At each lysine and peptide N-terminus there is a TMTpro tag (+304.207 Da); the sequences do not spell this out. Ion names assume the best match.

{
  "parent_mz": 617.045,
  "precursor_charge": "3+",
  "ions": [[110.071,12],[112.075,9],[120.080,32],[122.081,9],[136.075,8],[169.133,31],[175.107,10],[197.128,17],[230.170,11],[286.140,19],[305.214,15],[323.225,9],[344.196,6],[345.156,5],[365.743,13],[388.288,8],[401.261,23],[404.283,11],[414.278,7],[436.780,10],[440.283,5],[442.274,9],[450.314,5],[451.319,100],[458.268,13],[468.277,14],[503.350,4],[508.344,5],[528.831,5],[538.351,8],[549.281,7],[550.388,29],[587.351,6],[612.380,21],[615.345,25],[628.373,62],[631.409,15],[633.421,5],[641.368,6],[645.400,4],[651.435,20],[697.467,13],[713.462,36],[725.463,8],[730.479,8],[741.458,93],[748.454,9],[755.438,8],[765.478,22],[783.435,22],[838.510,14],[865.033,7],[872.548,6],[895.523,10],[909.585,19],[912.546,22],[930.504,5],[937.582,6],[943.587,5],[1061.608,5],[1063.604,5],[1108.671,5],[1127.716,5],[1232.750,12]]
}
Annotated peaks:
* 451.319 = y1
* 550.388 = y2
* 651.435 = y3
* 765.478 = y4
* 912.546 = y5
* 1108.671 = y7
* 458.268 = b1
* 628.373 = b3
* 741.458 = b4
* 838.510 = b5
* 937.582 = b6
* 633.421 = y3-H2O
* 748.454 = y4-NH3
* 895.523 = y5-NH3
* 641.368 = b9-H2O^2+
* 713.462 = a4
* 909.585 = a6
* 169.133 = int PV-CO
* 197.128 = int PV
* 344.196 = int PVF
* 110.071 = H immonium
* 120.080 = F immonium
* 305.214 = tag ion
ID: H[+15.9949]LGLPVFNTVK
Assignment confidence: likely
Not ruled out: n/a
Observed mass: 1848.113 Da

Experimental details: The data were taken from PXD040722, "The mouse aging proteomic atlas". Species sampled: Mus musculus. The sample: strain: C57BL/6J; genotype: wild type; mixed in run: ages 6, 15, 24 and 30 months. The protease here was trypsin. The data come from Orbitrap Fusion Lumos.